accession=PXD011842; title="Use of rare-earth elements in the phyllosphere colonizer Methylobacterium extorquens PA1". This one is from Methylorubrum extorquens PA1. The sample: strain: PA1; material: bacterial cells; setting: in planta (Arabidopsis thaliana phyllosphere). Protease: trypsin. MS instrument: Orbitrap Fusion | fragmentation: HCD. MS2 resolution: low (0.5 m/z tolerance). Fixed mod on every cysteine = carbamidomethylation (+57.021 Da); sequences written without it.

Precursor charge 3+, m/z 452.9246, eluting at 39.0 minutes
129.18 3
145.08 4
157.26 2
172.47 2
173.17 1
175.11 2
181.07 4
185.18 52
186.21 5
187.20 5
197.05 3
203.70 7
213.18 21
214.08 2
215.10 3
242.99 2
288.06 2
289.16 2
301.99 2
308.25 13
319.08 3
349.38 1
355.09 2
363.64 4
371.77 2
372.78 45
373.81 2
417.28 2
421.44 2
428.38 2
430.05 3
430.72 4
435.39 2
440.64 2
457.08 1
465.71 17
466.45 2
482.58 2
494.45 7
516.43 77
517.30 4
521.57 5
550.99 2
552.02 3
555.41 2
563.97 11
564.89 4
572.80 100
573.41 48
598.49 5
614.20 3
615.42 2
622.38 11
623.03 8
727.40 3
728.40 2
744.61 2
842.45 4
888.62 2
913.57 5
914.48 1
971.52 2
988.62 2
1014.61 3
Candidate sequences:
  LVITADEGLRGGR (prob. 99%)
Calculated mass: 1355.7521 Da; Protein: Acetyl-coenzyme A synthetase (acsA, A9W5V0); Protein positions: 181-193; Precursor neutral mass: 1355.752 Da; Stretches of unproven order: A5-D6, E7-R10, G11-R13
Peaks accounted for: 145.08: y3++, 185.18: a2+, 213.18: b2+, 215.10: y2-NH3+, 289.16: y3+, 308.25: y6++ or b3-H2O+, 372.78: y7++, 465.71: y9++, 516.43: y10++, 572.80: y11++, 622.38: y12++